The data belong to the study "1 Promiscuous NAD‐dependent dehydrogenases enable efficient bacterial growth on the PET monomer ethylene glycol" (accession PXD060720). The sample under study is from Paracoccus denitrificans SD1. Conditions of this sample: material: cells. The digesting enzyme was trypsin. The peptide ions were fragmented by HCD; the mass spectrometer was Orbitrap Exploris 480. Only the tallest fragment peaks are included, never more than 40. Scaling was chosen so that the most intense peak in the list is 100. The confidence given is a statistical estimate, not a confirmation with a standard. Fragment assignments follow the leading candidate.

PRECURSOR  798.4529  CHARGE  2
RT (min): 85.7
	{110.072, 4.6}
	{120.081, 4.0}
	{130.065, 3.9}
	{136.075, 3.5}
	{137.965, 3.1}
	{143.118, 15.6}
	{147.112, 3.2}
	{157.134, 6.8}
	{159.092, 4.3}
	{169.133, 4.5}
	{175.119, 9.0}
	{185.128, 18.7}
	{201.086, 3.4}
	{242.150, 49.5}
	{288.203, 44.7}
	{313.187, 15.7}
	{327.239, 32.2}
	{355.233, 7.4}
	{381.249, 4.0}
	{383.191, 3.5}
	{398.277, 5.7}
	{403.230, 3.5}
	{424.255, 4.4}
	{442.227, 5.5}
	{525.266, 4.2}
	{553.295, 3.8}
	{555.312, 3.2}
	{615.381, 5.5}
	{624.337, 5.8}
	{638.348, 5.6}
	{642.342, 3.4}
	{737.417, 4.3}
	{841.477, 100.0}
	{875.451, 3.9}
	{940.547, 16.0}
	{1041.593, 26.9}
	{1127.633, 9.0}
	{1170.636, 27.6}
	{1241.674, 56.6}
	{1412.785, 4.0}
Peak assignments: 157.134 (a2), 175.119 (y1), 185.128 (b2), 201.086 (int AE), 242.150 (b3), 288.203 (y2), 313.187 (int AGIA), 327.239 (a4), 355.233 (b4), 403.230 (y3), 555.312 (b6), 615.381 (y5), 638.348 (b7-H2O), 737.417 (b8-H2O), 841.477 (y7), 940.547 (y8), 1041.593 (y9), 1170.636 (y10), 1241.674 (y11)
Sequences that fit:
#1 LAGIAETVPEIVDIR [0.99]
Molecular formula: C71H122N18O23 | Calculated monoisotopic mass: 1594.8930 Da | Precursor error: -1.1 ppm | Source protein: 4-aminobutyrate aminotransferase apoenzyme (Pden_2338, A1B4I5) | Residues whose order the peaks leave open: L1-A2, P9-E10, I11-V12